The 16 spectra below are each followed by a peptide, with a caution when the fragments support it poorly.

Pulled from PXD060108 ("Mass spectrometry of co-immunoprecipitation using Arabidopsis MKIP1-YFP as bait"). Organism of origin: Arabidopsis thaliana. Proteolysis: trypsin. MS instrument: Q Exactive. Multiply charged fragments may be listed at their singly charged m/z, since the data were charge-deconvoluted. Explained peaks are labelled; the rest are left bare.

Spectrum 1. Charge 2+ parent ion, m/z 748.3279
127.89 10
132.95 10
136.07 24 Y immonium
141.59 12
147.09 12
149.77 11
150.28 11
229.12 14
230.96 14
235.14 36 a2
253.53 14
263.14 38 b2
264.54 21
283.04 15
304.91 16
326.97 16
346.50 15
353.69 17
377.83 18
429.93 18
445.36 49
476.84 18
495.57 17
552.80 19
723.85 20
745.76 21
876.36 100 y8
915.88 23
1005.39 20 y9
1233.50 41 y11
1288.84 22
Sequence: YVVEEPEDDADSK [very likely]

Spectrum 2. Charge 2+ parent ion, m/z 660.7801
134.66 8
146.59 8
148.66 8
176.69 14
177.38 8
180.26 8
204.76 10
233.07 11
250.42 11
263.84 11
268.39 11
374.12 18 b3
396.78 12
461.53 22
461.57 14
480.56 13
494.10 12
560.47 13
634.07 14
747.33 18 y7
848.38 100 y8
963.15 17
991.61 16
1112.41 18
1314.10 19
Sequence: EDEVTADDQGNK [very likely]

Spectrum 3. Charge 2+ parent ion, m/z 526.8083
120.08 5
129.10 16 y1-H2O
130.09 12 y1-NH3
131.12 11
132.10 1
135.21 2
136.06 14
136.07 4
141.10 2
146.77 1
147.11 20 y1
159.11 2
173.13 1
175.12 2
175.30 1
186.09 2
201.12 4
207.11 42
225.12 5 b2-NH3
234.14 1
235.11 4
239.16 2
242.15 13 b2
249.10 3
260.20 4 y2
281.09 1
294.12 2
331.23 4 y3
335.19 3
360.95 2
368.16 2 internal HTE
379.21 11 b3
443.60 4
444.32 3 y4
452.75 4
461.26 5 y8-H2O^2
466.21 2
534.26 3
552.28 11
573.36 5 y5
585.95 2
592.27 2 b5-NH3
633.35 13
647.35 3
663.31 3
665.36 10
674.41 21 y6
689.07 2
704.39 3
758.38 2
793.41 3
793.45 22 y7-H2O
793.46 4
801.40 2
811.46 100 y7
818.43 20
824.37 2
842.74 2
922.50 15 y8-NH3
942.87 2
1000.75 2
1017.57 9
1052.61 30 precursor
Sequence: LQHTELALK [near certain]

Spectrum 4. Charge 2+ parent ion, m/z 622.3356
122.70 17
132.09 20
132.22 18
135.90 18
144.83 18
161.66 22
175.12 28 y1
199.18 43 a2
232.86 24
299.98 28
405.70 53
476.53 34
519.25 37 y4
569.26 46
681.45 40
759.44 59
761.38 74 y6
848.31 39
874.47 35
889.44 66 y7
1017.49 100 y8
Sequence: LLQQLEEQSR [near certain]

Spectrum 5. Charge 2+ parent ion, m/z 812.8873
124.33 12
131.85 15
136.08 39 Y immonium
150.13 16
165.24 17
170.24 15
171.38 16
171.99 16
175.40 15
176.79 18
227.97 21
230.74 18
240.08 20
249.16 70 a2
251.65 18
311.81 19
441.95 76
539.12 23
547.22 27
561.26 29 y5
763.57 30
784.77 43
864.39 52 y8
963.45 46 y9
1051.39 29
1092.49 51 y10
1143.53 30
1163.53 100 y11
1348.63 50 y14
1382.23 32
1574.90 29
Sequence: YLGGAAEVTAMNENGK [very likely]

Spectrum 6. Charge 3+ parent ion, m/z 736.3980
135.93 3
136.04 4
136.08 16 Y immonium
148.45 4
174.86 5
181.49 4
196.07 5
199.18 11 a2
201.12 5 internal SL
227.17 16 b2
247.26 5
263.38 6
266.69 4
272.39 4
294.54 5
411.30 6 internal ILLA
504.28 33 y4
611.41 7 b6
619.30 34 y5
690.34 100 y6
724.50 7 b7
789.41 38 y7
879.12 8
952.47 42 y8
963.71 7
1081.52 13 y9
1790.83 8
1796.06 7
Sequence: LILLASLSDSLEYVADSIER [very likely]

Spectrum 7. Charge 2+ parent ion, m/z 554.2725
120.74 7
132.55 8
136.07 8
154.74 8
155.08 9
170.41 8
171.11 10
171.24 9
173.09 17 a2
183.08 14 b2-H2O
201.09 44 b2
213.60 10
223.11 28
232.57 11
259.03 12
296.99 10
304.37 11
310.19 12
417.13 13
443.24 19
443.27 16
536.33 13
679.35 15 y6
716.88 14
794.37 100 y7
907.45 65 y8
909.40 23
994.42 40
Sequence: AELDSMSVQK [very likely]

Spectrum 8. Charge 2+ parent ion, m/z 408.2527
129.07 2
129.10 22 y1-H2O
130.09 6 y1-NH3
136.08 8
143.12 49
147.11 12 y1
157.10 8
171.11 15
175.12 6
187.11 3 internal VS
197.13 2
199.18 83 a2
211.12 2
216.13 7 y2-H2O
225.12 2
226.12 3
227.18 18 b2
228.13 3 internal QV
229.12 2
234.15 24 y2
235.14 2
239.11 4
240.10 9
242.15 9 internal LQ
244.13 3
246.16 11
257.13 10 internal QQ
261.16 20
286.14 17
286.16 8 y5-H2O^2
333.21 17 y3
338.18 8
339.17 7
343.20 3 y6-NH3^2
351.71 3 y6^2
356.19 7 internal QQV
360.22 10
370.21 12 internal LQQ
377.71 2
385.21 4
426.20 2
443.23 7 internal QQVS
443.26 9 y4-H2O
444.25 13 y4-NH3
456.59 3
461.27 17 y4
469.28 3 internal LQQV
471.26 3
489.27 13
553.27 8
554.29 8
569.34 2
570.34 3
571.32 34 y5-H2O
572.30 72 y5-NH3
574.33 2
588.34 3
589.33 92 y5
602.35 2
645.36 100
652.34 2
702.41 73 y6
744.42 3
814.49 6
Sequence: LLQQVSK [near certain]

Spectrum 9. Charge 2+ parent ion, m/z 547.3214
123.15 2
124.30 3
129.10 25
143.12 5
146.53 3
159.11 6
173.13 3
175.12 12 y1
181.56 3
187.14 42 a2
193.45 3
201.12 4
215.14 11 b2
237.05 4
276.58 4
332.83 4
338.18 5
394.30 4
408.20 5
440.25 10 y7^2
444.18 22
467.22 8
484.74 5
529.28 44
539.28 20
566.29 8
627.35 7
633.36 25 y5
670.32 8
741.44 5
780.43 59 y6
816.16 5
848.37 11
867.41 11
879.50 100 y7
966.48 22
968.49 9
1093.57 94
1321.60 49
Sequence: TIVFTQTKR [near certain]

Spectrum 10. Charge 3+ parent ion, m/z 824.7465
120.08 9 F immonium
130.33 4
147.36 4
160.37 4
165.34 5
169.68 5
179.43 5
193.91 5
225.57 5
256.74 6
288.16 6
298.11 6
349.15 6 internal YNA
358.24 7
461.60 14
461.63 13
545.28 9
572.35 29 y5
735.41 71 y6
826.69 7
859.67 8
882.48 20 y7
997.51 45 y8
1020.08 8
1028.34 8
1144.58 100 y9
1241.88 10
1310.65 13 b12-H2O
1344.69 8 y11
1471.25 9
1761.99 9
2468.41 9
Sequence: ISTSPYGFQFTVFDFYNAVLR [very likely]

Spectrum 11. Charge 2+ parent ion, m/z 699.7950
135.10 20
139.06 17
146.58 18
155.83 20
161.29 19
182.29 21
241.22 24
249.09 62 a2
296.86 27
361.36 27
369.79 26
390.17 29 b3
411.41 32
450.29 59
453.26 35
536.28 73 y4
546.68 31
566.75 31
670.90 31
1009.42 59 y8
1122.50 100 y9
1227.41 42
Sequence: M[+15.9949]ELEDNDTPYR [very likely]

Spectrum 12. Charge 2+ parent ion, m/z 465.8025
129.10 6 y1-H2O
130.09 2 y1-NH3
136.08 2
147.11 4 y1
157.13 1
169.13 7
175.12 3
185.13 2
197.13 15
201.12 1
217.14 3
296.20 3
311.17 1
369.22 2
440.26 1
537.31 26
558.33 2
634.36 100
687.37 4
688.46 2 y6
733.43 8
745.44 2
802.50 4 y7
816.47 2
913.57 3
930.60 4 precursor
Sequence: KNTLITIK [toss-up]; else KNITTLLK [toss-up]

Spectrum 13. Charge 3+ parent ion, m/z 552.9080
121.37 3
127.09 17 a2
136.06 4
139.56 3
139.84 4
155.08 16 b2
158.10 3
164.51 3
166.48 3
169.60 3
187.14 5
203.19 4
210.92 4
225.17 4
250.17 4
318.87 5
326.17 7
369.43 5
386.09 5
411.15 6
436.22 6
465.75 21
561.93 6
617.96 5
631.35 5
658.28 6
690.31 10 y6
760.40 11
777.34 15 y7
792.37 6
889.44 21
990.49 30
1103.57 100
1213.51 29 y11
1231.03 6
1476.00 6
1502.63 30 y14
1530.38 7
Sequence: GPSTTPDHSSPDESSR [very likely]

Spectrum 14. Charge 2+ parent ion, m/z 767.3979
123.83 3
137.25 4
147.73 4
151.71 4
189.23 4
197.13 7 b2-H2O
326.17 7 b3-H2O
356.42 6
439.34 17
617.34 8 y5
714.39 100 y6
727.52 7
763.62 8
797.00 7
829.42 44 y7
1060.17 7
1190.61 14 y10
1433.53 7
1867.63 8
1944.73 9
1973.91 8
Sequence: LTEFTLDPTNNLR [very likely]

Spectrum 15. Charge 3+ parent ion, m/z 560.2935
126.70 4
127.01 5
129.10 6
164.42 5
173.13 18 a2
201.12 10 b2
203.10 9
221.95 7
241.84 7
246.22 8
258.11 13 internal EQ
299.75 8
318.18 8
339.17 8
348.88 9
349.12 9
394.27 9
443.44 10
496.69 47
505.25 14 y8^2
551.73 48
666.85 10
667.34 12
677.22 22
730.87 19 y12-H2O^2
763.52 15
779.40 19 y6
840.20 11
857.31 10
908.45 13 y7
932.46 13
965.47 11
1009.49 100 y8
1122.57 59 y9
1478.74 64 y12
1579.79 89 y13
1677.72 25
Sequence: VTEQVLTEKEEAFR [very likely]

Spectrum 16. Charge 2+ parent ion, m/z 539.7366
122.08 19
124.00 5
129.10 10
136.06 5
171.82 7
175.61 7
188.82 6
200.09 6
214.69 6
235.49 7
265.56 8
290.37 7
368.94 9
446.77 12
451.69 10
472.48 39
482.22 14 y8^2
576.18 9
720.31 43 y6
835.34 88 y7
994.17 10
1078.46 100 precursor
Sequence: DKDTEDEAR [very likely]